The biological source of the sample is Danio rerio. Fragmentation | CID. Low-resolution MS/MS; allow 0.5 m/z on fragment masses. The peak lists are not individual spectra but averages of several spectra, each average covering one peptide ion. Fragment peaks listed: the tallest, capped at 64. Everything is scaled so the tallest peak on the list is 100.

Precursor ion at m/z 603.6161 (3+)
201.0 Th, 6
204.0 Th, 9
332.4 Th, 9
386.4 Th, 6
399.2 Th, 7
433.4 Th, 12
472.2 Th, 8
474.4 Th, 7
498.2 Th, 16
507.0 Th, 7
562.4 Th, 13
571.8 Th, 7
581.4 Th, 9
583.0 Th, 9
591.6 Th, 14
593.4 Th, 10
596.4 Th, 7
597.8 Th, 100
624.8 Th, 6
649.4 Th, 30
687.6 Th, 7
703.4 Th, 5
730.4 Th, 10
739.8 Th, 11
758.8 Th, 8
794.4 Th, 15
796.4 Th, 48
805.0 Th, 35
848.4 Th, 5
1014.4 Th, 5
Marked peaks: 204.0 y2, 332.4 y4, 433.4 y5, 562.4 y6, 649.4 y7, 796.4 y8, 472.2 y9^2, 805.0 y16^2, 201.0 b2, 474.4 b5, 739.8 b14^2, 848.4 b9-H2O, 498.2 b10-H2O^2, 571.8 b11-H2O^2, 730.4 b14-H2O^2, 758.8 b15-H2O^2, 794.4 b16-H2O^2, 597.8 precursor-H2O^3
Match: SLADSSFGTFFSETGAGK
Reliability: almost certain, 99%
Lower-ranked matches: none
Modifications: none | Matched intensity: 79% | Backbone bonds with an ion: 9 of 17 | Order not shown by the fragments: S1-L2, A3-S5, S6-T9, G15-A16, G17-K18